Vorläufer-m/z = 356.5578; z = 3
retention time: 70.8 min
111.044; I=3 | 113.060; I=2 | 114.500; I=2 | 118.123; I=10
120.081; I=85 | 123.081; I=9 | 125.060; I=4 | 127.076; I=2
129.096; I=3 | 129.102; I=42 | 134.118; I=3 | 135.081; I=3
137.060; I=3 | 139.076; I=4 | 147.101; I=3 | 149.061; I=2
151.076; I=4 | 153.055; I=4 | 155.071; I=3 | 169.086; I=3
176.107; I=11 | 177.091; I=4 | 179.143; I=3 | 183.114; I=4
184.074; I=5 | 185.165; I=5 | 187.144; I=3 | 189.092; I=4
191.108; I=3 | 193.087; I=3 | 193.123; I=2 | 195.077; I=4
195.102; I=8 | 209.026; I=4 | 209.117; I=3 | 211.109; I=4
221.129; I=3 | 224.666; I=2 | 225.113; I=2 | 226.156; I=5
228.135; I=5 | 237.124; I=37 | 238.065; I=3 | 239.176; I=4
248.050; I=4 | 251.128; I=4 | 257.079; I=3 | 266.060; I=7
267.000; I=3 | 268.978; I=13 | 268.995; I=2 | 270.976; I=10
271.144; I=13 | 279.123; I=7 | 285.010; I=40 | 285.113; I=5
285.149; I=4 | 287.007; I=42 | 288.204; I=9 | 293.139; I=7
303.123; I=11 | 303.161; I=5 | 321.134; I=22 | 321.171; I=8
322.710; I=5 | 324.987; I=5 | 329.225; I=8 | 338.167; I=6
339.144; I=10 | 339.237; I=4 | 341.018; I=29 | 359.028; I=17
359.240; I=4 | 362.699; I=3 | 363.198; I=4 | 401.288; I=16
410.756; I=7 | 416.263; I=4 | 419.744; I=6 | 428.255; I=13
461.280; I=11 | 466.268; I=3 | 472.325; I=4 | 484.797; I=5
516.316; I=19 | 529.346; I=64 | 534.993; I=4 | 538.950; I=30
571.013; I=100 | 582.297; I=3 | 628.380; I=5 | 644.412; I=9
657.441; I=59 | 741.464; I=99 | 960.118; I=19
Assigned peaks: 288.204 is y2+; 401.288 is y3+; 516.316 is y4+; 644.412 is y5+; 322.710 is y5++; 741.464 is y6+; 428.255 is y7++; 484.797 is y8++; 419.744 is y7-NH3++; 185.165 is a2+
Plausible peptides: {"VINPKDLRI": "firm, 99%"}
Matched intensity: 17% | Bonds covered: 7 of 8 | Protein: Peptide chain release factor 1-like, mitochondrial (MTRF1L, Q9UGC7)

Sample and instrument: The sample material stems from Homo sapiens. The sample: material: primary tumor tissue (colon); clinical group: gastrointestinal stromal tumor; extract: HLA class I peptides (W6/32 immunoprecipitation). Proteolytic digestion was not part of the sample preparation. Mass spectrometer used: Orbitrap Ascend.